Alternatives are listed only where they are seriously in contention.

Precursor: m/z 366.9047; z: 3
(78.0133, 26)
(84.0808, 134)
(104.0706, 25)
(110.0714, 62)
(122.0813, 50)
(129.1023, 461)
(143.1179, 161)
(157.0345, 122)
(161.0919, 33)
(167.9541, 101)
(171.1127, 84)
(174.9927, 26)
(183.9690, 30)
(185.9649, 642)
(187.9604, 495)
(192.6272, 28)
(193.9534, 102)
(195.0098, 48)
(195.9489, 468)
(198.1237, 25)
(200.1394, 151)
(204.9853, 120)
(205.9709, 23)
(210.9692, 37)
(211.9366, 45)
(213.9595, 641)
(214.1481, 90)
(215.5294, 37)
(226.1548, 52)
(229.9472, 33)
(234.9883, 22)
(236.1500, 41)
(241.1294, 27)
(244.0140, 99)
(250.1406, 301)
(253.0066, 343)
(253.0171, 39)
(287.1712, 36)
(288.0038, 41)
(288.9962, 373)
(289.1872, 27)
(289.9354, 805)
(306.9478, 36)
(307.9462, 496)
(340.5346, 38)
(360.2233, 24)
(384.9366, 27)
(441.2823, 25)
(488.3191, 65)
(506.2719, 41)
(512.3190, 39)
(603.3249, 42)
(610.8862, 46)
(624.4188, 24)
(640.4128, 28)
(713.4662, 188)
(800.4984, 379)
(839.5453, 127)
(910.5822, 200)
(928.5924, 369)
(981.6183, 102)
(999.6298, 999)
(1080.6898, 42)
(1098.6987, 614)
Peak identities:
m/z 161.0919: y2
m/z 289.1872: y3
m/z 360.2233: y4
m/z 488.3191: y5
m/z 713.4662: y7
m/z 800.4984: y8
m/z 928.5924: y9
m/z 999.6298: y10
m/z 171.1127: b2
m/z 236.1500: y5-NH3 2+
m/z 910.5822: y9-H2O
m/z 981.6183: y10-H2O
m/z 143.1179: a2
m/z 1098.6987: precursor
m/z 287.1712: internal-AKS
m/z 441.2823: internal-KSPK
m/z 624.4188: internal-PKKAKA
m/z 84.0808: immonium K-NH3
Match: VAKSPKKAKAA (prob. 0.99)
PTMs: none
Elemental formula: C49H91N15O13
Calculated monoisotopic mass: 1097.6921 Da
Share of listed intensity explained: 34%
Backbone bonds with an ion: 8 of 10
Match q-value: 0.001
Protein's organism: Homo sapiens
Neutral mass: 1097.692 Da
Residues whose order the peaks leave open: P5-K6

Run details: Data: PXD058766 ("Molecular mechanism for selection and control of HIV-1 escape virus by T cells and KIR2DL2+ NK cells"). Species in the dataset: Homo sapiens and Human immunodeficiency virus 1. The peptides were measured without protease digestion. What were the spectra measured on? Q Exactive HF.